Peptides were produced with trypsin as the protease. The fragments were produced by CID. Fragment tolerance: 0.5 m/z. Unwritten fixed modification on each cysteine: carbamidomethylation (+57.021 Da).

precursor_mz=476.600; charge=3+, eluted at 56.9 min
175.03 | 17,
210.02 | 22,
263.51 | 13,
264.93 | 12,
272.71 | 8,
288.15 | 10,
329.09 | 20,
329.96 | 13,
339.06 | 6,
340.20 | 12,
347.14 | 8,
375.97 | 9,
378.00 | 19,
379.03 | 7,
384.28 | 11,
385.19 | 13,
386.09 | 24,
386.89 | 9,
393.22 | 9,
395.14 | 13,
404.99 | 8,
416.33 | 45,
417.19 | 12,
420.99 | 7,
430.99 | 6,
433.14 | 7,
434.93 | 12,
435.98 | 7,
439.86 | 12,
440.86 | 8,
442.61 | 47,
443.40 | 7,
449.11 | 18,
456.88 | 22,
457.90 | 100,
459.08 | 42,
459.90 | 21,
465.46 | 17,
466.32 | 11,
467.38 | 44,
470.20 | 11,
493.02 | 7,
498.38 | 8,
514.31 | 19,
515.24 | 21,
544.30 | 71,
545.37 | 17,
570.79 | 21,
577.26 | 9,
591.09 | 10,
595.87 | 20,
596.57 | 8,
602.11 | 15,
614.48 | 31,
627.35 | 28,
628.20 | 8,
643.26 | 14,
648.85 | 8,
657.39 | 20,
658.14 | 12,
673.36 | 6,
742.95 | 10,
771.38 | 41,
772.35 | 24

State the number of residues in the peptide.
Its length is 12 residues.

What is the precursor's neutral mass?
The expression (m/z − 1.00728) × 3 evaluates to 1426.778 Da.

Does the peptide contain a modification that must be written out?
The answer is no.

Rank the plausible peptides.
IEVADENIKQLR
Assignment confidence: very strong

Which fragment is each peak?
175.03 is y1, 272.71 is y4^2, 288.15 is y2, 329.09 is b6^2 or y5^2, 386.09 is b7^2 or y6^2, 395.14 is b4-H2O, 416.33 is y3, 417.19 is y3 isotope, 442.61 is b8^2, 544.30 is y4, 545.37 is y4 isotope, 570.79 is b10^2, 627.35 is b11^2, 657.39 is y5 or b6, 658.14 is y11^2, 771.38 is y6 or b7